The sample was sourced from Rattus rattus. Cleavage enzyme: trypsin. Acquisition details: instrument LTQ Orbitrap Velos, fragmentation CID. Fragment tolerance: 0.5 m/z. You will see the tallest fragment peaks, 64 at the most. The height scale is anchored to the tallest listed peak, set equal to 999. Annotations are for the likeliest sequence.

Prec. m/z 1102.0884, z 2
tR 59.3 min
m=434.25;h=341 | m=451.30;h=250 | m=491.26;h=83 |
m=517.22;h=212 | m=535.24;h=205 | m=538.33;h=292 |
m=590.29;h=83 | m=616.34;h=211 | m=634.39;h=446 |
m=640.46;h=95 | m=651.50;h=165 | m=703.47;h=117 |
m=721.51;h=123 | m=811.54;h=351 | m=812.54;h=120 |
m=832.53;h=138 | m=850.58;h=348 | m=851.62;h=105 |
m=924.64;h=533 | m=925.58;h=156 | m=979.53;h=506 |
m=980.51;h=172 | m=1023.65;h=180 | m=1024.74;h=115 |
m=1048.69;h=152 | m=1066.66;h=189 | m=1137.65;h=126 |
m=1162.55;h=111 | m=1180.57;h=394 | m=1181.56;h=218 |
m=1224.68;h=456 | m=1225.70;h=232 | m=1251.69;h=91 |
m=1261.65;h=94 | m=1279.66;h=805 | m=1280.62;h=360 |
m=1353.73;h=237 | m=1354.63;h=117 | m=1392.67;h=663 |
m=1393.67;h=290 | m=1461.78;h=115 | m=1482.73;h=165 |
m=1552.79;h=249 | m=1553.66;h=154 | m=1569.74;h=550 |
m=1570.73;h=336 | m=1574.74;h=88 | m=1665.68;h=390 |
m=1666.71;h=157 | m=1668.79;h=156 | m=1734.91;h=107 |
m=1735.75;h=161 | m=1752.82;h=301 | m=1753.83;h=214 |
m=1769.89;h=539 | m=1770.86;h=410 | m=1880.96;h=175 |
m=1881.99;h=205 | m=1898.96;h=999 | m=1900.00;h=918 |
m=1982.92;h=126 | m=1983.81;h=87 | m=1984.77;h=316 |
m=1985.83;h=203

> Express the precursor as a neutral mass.
A neutral mass of 2202.162 Da follows from (m/z − 1.00728) × 2.

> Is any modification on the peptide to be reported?
Yes, the following: an iTRAQ 8-plex tag on the N-terminus, carbamidomethylation on C11 and an iTRAQ 8-plex tag on K14.

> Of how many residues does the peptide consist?
Peptide length = 14 residues.

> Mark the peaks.
1279.66: b9, 1392.67: b10, 1569.74: y11, 1769.89: y13, 924.64: y5, 979.53: b6, 1224.68: y8, 634.39: b3, 1770.86: y13 M+1, 1180.57: b8, 1665.68: b12, 1280.62: b9 M+1, 811.54: y4, 850.58: b5, 434.25: b1, 1570.73: y11 M+1, 1752.82: b13, 538.33: y2, 1393.67: b10 M+1, 451.30: y1, 1552.79: b11, 1353.73: y9, 1225.70: y8 M+1, 1181.56: b8 M+1, 1753.83: b13 M+1, 517.22: b2-H2O, 616.34: b3-H2O, 535.24: b2, 1066.66: b7, 1023.65: y6, 980.51: b6 M+1, 651.50: y3, 1482.73: y10, 1735.75: b13-NH3, 1666.71: b12 M+1, 1668.79: y12, 925.58: y5 M+1, 1553.66: b11 M+1, 832.53: b5-H2O, 1137.65: y7, 721.51: b4, 812.54: y4 M+1, 703.47: b4-H2O, 1354.63: y9 M+1, 1024.74: y6 M+1, 1162.55: b8-H2O, 1734.91: b13-H2O, 851.62: b5 M+1, 1261.65: b9-H2O

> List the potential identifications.
  [+304.2054]-ETVSEESNVLC[+57.0215]LSK[+304.2054]: 99%

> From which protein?
Elongation factor 2 (Eef2, P05197, Rattus norvegicus), residues 581 to 594 (other genes whose proteins hold it: 1).

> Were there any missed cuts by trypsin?
No missed sites.